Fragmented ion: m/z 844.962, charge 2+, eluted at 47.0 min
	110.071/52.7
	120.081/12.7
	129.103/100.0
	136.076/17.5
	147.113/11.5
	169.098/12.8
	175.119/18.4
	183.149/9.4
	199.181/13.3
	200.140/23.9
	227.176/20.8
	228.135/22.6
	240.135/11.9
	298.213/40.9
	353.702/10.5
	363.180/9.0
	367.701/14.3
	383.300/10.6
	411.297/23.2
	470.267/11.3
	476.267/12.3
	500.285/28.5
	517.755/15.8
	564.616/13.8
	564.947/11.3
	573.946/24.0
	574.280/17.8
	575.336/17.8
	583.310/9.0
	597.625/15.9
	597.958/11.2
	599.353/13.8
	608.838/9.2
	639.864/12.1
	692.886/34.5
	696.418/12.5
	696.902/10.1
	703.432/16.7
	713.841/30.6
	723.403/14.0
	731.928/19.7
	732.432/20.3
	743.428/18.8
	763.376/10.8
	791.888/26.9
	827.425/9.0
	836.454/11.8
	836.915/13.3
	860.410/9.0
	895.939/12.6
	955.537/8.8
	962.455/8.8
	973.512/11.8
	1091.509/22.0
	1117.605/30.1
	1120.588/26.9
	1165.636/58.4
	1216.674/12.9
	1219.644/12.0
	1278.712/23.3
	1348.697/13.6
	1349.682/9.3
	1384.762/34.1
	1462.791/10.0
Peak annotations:
175.119,y1 +R
363.180,y3 +GM
476.267,y4 +I
743.428,y7 +GPL
973.512,y9 +ET
1120.588,y10 +F
1219.644,y11 +V
1348.697,y12 +E
228.135,b2 +NI
470.267,b4 +IE
827.425,b7-H2O
200.140,a2
836.454,parent-NH3²⁺
120.081,immonium F
Potential peptides:
* NIIEVFETGPLIGMR [very strong, 99%]
Modified residues: none
Elemental formula: C76H125N19O22S
Calculated mass: 1687.8967 Da
Share of listed intensity explained: 18%
Bonds covered: 9 of 14
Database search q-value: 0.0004
From protein: Energy conserving hydrogenase A large subunit (ehaO, Q6LX90)
Location: 179-193
Species: Methanococcus maripaludis
Residues whose order the peaks leave open: N1-I2, E7-T8, G9-L11, G13-M14

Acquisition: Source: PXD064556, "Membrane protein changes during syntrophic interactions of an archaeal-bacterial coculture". Species listed for the study: Nitratidesulfovibrio vulgaris str. Hildenborough and Methanococcus maripaludis S2. Sample details: treatment: monoculture; material: whole cells; medium: CCMA medium, anaerobic, 37 °C; time: stationary phase. The sample was digested using trypsin. For these measurements the instrument was Orbitrap Exploris 480 and fragmentation was done by HCD.